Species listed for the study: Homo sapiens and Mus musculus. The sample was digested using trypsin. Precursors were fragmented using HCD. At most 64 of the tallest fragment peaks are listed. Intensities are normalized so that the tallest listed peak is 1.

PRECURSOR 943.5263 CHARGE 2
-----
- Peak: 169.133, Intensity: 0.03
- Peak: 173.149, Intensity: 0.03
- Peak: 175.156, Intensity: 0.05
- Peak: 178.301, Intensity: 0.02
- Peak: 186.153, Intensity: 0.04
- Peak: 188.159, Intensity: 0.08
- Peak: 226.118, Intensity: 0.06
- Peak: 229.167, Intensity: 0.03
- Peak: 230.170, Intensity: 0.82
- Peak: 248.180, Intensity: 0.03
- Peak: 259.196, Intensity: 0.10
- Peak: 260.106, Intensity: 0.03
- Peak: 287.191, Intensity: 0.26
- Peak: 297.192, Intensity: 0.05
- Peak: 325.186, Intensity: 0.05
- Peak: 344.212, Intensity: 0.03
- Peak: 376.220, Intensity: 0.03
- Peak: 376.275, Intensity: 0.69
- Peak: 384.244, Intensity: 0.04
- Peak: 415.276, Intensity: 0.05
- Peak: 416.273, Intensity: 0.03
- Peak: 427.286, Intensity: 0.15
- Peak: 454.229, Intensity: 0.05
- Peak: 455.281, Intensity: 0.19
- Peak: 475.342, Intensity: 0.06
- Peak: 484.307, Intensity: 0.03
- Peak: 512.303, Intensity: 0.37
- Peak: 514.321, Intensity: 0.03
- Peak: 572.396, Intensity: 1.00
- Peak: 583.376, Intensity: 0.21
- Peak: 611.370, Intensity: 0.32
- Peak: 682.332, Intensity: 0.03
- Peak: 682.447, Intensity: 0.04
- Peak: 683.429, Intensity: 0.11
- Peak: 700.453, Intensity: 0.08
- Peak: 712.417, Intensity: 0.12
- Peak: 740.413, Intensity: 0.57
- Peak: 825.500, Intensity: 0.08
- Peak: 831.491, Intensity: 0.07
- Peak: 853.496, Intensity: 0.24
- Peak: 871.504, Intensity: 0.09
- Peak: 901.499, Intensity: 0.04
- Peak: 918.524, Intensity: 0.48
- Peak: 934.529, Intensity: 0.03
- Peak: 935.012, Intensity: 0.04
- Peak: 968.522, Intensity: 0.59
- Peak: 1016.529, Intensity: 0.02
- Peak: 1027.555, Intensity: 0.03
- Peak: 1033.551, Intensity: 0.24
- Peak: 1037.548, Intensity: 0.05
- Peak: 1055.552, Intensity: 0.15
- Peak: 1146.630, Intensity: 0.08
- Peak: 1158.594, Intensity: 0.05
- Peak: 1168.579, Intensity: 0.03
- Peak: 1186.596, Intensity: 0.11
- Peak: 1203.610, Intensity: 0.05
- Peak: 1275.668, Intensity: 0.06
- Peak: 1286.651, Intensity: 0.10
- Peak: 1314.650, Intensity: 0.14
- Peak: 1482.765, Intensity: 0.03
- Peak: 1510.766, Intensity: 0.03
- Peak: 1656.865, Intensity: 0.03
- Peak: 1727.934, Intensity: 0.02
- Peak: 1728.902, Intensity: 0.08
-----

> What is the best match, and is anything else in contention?
#1 [TMT6plex]-GPAGVELN[Deamidated]SMQPVK[TMT6plex] - 99%

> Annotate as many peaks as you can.
y3 = 572.396 | whole tag = 230.170 | y1 = 376.275 | b8 = 968.522 | b6 = 740.413 | y6 = 918.524 | b4 = 512.303 | b5 = 611.370 | b1 = 287.191 | b7 = 853.496 | y7 = 1033.551 | a5 = 583.376 | b3 = 455.281 | a3 = 427.286 | b9 = 1055.552 | b11 = 1314.650 | a6 = 712.417 | y4-NH3 = 683.429 | b10 = 1186.596 | a1 = 259.196 | a11 = 1286.651 | y4 = 700.453 | a7 = 825.500 | y8 = 1146.630 | y5 = 831.491 | y9 = 1275.668 | y2 = 475.342 | int(QP) = 226.118 | int(PAGVE) = 454.229 | b9-H2O = 1037.548 | int(QPV) = 325.186 | a10 = 1158.594 | y6-NH3 = 901.499 | b2 = 384.244 | parent-NH3²⁺ = 935.012 | y4-H2O = 682.447 | a9 = 1027.555 | a4 = 484.307 | b13 = 1510.766 | int(MQ) = 260.106 | b10-H2O = 1168.579 | y7-NH3 = 1016.529

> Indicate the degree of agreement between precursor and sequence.
m/z (calc) = 943.5265; error = -0.2 ppm.

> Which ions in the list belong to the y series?
y1, y2, y3, y4, y5, y6, y7, y8 and y9.

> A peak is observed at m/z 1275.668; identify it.
It is y9 at m/z 1275.668: the last 9 residues (ELNSMQPVK), charge 1+.